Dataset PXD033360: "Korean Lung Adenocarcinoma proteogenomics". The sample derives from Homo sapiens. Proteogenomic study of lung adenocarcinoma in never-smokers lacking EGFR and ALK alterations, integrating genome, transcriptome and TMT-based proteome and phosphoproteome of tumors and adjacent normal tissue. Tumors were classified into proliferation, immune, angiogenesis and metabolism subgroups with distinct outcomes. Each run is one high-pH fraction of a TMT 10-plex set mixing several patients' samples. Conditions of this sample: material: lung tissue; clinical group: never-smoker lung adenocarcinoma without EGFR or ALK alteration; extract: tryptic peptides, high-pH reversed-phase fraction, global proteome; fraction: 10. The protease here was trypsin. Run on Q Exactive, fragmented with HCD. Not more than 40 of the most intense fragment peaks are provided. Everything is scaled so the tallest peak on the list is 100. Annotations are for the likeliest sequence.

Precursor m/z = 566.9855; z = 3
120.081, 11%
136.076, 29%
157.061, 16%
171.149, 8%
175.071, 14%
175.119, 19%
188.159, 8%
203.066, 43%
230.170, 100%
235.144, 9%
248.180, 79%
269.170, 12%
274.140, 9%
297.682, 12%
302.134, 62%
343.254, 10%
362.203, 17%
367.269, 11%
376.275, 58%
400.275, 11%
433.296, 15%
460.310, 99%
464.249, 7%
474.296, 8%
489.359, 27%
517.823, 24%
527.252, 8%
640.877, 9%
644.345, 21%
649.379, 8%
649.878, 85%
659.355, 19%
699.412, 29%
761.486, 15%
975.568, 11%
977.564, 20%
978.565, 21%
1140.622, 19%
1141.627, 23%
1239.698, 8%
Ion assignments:
376.275: y1 +K[+229.1629]
367.269: y2^2 +K[+229.1629]
460.310: y3^2 +W
517.823: y4^2 +D
649.878: y6^2 +YT
699.412: y7^2 +V
203.066: b2 +SD
302.134: b3 +V
640.877: y6-18^2
175.071: a2
274.140: a3
136.076: imm Y
230.170: cleaved tag
Hits:
  SDVVYTDWK[+229.1629]K[+229.1629] - very high
Mods: a TMT 6/10/11-plex tag on K9 and a TMT 6/10/11-plex tag on K10
Molecular formula: C73[13C]8H125N15[15N]2O22
Monoisotopic mass: 1697.9394 Da
Backbone bonds with an ion: 7 of 9
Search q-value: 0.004
Taxon: Homo sapiens
Precursor neutral mass: 1697.935 Da
Order taken from the database: S1-D2, Y5-T6